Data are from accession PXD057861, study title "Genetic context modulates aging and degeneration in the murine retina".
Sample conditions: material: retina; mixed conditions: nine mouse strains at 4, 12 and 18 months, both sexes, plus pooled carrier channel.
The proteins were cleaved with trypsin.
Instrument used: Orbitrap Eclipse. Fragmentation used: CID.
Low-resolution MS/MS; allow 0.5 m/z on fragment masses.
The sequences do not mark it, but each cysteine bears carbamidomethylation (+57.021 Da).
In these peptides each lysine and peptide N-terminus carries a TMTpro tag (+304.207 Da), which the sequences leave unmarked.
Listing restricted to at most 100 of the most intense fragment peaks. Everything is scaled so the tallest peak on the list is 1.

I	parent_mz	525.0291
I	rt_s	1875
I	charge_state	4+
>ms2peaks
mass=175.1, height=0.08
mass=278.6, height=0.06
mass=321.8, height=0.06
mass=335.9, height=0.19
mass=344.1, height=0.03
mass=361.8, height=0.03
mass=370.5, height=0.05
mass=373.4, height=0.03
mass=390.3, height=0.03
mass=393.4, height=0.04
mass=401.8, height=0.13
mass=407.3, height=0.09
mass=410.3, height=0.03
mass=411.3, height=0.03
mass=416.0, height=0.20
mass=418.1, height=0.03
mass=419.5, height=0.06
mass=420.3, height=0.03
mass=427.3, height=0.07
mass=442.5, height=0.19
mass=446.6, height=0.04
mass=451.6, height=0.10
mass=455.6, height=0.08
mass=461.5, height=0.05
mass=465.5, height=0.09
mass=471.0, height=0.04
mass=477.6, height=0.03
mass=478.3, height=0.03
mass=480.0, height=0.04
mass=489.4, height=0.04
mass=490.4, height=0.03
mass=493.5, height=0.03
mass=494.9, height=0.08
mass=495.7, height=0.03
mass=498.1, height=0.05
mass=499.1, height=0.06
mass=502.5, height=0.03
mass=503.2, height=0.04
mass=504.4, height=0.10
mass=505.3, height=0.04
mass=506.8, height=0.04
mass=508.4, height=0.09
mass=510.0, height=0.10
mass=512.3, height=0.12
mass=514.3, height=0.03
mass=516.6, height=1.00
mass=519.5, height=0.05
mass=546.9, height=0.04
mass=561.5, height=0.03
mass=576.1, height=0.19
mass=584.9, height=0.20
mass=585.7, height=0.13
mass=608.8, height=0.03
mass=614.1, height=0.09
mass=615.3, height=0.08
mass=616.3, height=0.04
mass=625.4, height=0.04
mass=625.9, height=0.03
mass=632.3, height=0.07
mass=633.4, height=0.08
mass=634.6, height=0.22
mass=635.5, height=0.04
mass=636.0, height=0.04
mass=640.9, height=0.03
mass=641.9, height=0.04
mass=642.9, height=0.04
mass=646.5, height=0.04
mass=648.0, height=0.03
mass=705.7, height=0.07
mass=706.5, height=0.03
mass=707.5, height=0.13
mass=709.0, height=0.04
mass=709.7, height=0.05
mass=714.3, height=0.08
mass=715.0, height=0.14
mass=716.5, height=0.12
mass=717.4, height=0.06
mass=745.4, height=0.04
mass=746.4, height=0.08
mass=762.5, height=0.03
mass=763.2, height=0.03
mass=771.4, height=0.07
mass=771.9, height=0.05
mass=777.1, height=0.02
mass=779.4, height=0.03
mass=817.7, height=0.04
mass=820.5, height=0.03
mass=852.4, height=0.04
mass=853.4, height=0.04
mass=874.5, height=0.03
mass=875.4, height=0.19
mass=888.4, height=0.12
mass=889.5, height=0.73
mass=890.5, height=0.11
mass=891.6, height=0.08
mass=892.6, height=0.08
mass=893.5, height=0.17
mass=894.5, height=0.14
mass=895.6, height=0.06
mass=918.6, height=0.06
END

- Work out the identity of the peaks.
  y1 (175.1), y3 (373.4), y6 (716.5), y7 (853.4), y10^2 (584.9), y11^2 (634.6), b3^2 (335.9), b4^2 (416.0), b5^2 (465.5), y6+i (717.4)

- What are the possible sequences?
  HNNCVTLTHTNQVVR
ID confidence: near certain

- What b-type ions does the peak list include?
  b3, b4 and b5.

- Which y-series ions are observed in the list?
  y1, y3, y6, y7, y10 and y11.